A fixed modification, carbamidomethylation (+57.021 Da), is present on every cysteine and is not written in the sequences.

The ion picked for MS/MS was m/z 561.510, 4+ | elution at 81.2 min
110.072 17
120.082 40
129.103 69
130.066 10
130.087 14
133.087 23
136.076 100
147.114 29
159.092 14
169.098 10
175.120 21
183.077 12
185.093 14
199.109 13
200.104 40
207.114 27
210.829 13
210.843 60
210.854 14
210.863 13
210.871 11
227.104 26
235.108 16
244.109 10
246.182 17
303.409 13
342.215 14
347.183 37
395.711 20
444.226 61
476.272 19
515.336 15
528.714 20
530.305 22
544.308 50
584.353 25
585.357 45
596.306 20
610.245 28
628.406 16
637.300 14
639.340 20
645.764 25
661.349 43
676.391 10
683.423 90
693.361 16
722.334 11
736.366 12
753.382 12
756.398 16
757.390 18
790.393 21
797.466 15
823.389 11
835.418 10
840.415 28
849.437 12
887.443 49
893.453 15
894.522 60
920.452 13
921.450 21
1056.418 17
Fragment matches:
136.076 → imm(Y)
129.103 → y1-H2O+
147.114 → y1+
840.415 → y7+
610.245 → b11++
645.764 → b12++
639.340 → y5+
528.714 → b10++
476.272 → y4+
110.072 → imm(H)
246.182 → y2+
1056.418 → b10+
130.087 → y1-NH3+
753.382 → y6+
823.389 → y7-NH3+
First choice: MSGHGREN[+0.9840]GEYALSNYTEVK
Estimated confidence: 80%
Next best: -
Neutral mass: 2242.011 Da

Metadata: Organism: Drosophila melanogaster. Enzyme used for proteolysis: trypsin. Fragmented by HCD.